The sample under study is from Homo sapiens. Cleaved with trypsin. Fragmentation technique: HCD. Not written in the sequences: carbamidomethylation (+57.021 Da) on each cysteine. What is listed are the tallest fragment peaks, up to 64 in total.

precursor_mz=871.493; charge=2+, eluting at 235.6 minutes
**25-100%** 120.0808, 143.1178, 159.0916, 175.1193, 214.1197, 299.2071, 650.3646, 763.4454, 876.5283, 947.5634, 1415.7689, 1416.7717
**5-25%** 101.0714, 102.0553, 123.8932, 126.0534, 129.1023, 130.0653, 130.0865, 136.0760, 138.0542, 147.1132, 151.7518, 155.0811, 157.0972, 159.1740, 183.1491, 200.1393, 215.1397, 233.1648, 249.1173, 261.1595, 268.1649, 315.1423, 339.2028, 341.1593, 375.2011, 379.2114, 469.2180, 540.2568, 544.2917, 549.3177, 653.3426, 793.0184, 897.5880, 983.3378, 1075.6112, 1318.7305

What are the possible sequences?
VGGIPGWQALLTAVGFR (confidence 0.99)

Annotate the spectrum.
101.0714 [immonium Q], 120.0808 [immonium F], 129.1023 [a2+], 155.0811 [internal-PG], 157.0972 [b2+], 159.0916 [immonium W], 175.1193 [y1+], 214.1197 [b3+], 215.1397 [internal-LT], 268.1649 [internal-GIP], 341.1593 [internal-PGW], 375.2011 [internal-AVGF], 379.2114 [y3+], 469.2180 [internal-PGWQ], 540.2568 [internal-PGWQA], 549.3177 [y5+], 650.3646 [y6+], 653.3426 [internal-PGWQAL], 763.4454 [y7+], 876.5283 [y8+], 947.5634 [y9+], 1075.6112 [y10+], 1318.7305 [y12+], 1415.7689 [y13+], 1416.7717 [y13+ isotope]

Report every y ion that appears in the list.
y1, y3, y5, y6, y7, y8, y9, y10, y12 and y13.

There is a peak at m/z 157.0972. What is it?
The ion observed at m/z 157.0972 is b2+. It represents the first 2 residues (VG), charge 1+.

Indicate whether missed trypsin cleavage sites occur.
None.